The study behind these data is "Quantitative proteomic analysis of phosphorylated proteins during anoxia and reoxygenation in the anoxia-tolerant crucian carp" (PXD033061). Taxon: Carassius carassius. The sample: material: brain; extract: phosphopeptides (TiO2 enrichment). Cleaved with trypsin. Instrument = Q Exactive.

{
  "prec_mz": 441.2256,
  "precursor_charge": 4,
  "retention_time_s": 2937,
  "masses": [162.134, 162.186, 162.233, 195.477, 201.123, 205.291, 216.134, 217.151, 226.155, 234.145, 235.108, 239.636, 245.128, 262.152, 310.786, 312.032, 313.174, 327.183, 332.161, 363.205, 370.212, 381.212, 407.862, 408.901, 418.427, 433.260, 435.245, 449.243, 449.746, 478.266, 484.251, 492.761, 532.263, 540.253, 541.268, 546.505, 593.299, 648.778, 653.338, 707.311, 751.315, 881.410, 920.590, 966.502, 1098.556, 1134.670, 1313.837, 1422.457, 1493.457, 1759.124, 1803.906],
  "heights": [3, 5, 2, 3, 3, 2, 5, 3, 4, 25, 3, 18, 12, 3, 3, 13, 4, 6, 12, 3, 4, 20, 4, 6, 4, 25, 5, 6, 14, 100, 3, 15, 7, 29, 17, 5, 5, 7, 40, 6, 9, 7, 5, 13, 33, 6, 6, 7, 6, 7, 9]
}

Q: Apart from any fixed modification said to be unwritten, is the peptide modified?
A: No modifications to list.

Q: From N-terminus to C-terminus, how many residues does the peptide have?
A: 16 residues long.

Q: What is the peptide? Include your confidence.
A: KPSKPDPFSNADPFSK
Confidence in the match: 0.99

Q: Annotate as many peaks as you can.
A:
216.134  y(2)-H2O
226.155  b(2)
234.145  y(2)
235.108  internal FS
239.636  y(4)(2+)
245.128  internal PF
327.183  b(6)(2+)
332.161  internal PFS
363.205  y(3)-H2O
381.212  y(3)
449.243  b(8)(2+)
478.266  y(4)
484.251  b(9)-NH3(2+)
492.761  b(9)(2+)
541.268  b(10)-NH3(2+)
966.502  b(9)-H2O
1098.556  b(10)